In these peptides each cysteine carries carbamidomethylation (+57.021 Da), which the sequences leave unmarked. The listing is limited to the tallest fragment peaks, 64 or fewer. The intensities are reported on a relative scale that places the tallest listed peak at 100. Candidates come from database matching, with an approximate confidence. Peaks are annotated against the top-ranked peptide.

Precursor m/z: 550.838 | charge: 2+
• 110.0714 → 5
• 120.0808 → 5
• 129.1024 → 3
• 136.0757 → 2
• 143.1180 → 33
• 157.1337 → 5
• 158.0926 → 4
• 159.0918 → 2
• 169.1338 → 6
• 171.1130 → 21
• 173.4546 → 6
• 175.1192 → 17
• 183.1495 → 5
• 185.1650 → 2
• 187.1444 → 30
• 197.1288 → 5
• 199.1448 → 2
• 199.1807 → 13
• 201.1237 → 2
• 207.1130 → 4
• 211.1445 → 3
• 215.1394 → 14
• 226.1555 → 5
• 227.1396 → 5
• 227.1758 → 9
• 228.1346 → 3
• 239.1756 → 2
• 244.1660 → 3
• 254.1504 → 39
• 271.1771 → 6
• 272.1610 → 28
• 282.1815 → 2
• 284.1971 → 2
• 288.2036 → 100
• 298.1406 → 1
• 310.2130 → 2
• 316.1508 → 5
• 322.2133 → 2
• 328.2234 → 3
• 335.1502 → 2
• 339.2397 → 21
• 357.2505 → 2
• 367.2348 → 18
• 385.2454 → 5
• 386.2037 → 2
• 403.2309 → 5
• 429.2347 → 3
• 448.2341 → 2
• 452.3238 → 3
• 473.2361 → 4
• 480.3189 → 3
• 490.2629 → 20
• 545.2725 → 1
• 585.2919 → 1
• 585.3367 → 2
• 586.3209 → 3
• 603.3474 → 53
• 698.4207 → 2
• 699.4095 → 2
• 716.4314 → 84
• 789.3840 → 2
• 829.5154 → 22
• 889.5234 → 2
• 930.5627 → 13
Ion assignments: a2+ 143.1180; y1-NH3+ 158.0926; b2+ 171.1130; y1+ 175.1192; int(LT-CO) 187.1444; int(LT-H2O) 197.1288; int(II-CO) 199.1807; int(LS) 201.1237; int(LT) 215.1394; int(II) 227.1758; a3+ 244.1660; b3-H2O+ 254.1504; y2-NH3+ 271.1771; b3+ 272.1610; y2+ 288.2036; int(LSD-H2O) 298.1406; int(LTI-H2O) 310.2130; int(LSD) 316.1508; int(LTI) 328.2234; a4+ 357.2505; b4-H2O+ 367.2348; b4+ 385.2454; y3-NH3+ 386.2037; y3+ 403.2309; int(ILSD) 429.2347; y4-NH3+ 473.2361; b5-H2O+ 480.3189; y4+ 490.2629; y5-H2O+ 585.3367; y5-NH3+ 586.3209; y5+ 603.3474; y6-H2O+ 698.4207; y6-NH3+ 699.4095; y6+ 716.4314; y7+ 829.5154; y8+ 930.5627
Peptide: GLTIILSDLR [99%]
Modifications: none | Calculated mass: 1099.6601 Da | Matched intensity: 85% | Protein match: DNA gyrase subunit B (gyrB, D5RE78) | Position in protein: 202-211 | Stretches of unproven order: G1-L2

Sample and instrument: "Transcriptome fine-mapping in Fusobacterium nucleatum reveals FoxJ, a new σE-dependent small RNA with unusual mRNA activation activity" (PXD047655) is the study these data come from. The sample originates from Fusobacterium nucleatum subsp. nucleatum ATCC 23726. Gel band excision with in-gel trypsin digestion, or reduction/alkylation, acetone precipitation, Lys-C/trypsin digestion of total protein; nanoLC-MS/MS on Orbitrap Fusion ETD with EASY-nLC 1000; MaxQuant label-free quantification. Experimental condition: strain: ATCC 23726; material: cells; genome: NZ_CP028109.1. Cleavage enzyme: trypsin. Instrument: Orbitrap Fusion, HCD.